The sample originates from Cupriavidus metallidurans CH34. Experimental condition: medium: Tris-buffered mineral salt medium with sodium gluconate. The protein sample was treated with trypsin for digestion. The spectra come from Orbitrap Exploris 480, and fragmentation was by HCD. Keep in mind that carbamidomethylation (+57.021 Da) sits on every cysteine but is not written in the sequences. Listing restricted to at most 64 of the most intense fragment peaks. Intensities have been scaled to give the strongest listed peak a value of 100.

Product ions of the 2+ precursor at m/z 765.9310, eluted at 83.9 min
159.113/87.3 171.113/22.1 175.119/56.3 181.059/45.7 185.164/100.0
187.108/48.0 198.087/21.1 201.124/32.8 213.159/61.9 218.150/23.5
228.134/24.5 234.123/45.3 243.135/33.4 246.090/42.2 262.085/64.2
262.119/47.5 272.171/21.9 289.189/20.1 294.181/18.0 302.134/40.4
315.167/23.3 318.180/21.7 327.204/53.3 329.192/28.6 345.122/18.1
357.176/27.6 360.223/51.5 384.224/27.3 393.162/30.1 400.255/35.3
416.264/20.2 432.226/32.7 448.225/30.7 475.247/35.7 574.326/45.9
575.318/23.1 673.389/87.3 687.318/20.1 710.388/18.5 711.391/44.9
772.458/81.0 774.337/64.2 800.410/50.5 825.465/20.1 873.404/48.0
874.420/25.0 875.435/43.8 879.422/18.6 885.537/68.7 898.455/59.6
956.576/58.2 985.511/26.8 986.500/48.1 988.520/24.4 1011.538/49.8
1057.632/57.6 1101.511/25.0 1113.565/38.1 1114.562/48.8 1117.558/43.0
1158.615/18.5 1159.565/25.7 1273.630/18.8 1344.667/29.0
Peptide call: IVNM(ox)TALVVVDAAAK [99%]
Modified residues: oxidation on M4 | Molecular formula: C67H119N17O21S | Error: -0.8 ppm | Explained intensity: 32% | Precursor neutral mass: 1529.847 Da
Annotation: 218.150 (y2) | 289.189 (y3) | 360.223 (y4) | 475.247 (y5) | 574.326 (y6) | 673.389 (y7) | 772.458 (y8) | 885.537 (y9) | 956.576 (y10) | 1057.632 (y11) | 213.159 (b2) | 327.204 (b3) | 201.124 (y2-NH3) | 185.164 (a2) | 357.176 (VDAA internal)